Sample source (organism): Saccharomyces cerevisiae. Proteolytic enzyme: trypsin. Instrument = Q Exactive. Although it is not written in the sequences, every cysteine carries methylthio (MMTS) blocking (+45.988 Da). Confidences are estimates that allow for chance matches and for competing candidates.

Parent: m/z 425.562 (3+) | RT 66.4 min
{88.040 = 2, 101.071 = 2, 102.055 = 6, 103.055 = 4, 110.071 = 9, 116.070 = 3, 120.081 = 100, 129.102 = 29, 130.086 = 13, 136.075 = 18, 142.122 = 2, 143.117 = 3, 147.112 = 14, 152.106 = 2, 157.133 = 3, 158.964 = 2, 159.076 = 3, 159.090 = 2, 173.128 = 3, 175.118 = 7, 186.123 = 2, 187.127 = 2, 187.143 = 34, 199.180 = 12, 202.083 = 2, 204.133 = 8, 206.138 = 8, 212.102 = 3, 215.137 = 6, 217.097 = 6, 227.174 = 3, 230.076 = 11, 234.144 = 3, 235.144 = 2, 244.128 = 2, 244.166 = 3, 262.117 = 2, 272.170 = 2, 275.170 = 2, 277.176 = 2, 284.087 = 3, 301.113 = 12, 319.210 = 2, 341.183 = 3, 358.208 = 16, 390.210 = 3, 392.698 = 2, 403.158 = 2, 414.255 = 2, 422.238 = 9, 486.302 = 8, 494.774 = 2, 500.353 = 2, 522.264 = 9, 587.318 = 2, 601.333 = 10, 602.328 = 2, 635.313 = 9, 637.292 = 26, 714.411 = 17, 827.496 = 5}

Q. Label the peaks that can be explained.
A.
147.11 → y1
358.21 → y3
486.30 → y4
601.33 → y5
714.41 → y6
827.50 → y7
414.26 → y7++
262.12 → b2
129.10 → y1-H2O
130.09 → y1-NH3
244.13 → y2-NH3
341.18 → y3-NH3
235.14 → y4-NH3++
301.11 → int(NDA)
88.04 → D immonium
120.08 → F immonium

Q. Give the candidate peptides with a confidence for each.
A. FNDAILDKPNK
Certainty: very high, 99%